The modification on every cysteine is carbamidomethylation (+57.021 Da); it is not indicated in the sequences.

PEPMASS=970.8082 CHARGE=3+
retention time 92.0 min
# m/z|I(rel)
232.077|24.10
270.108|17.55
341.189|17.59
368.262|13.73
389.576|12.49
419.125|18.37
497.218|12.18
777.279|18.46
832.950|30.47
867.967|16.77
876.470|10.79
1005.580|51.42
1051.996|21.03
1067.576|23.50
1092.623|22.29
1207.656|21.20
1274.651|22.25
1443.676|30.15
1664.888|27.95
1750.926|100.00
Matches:
  ACEESAEGQVVSPVNFNSPGQVVIAGHK - 60%
  another sequence or form - 40%
What each peak is: 232.077 b2 | 341.189 y3 | 419.125 internal CEE | 777.279 b7 | 1005.580 y10 | 1067.576 y21 2+ | 1092.623 y11 | 1750.926 y17

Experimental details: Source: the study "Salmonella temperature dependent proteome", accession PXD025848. Species sampled: Salmonella enterica subsp. enterica serovar Typhimurium str. 14028S. The study examines how Salmonella Typhimurium adapts its proteome to growth outside the host, combining nutrient-rich (LB) or minimal (PCN) medium with growth temperatures from 8 °C to 37 °C. Whole-cell lysates of wild-type cultures at late-log phase were analysed by label-free quantification, with three biological replicates per condition. Each lower temperature was compared with 37 °C in the same medium. Protease: trypsin. The experiment used Q Exactive as its mass spectrometer.